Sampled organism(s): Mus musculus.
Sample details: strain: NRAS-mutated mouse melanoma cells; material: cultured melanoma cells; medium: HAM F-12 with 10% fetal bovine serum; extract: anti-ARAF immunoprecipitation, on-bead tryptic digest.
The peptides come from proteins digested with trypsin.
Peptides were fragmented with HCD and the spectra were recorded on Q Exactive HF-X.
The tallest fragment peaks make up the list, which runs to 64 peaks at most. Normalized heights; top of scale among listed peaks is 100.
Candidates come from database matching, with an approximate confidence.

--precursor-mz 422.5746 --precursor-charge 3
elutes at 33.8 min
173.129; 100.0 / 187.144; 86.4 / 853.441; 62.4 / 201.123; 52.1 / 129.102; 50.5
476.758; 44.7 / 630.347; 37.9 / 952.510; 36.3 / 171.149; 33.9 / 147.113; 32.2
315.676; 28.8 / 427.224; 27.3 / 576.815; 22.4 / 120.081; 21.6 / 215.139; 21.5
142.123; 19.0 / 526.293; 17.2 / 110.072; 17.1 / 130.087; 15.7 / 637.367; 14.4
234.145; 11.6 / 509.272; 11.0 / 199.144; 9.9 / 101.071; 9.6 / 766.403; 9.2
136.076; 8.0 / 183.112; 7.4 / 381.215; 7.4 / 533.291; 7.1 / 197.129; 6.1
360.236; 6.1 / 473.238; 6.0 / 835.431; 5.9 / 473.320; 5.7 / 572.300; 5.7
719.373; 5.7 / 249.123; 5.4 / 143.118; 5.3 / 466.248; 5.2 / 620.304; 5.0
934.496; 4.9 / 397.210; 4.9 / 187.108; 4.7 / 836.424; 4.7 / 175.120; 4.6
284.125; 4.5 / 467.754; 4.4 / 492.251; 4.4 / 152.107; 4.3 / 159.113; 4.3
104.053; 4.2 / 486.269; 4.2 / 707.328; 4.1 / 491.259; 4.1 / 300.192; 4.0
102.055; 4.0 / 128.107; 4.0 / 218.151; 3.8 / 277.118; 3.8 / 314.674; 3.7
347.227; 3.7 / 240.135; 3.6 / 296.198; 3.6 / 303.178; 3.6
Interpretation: ITVVSEKQFSK - 99%
Modifications: none; Calculated monoisotopic mass: 1264.7027 Da; Precursor mass error: -0.6 ppm; Matched intensity: 77%; Bond coverage: 10 of 10; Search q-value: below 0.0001; Protein: Ribosomal protein eL22-like 1 (Rpl22l1, Q9D7S7); Measured neutral mass: 1264.702 Da; Residues the ladder does not order: none
Fragment matches:
mz,ion
101.071,immonium Q
102.055,immonium E
120.081,immonium F
129.102,y1-H2O
130.087,y1-NH3
147.113,y1
159.113,internal VS-CO
171.149,internal VV-CO
173.129,internal TV-CO
183.112,internal TV-H2O
187.108,internal VS
187.144,a2
197.129,b2-H2O
199.144,internal VV
201.123,internal TV
215.139,b2
234.145,y2
296.198,b3-H2O
300.192,internal TVV
381.215,y3
427.224,y7++
467.754,y8-H2O++
473.238,internal SEKQ
476.758,y8++
491.259,y4-H2O
509.272,y4
526.293,y9++
576.815,y10++
637.367,y5
766.403,y6
835.431,y7-H2O
853.441,y7
934.496,y8-H2O
952.510,y8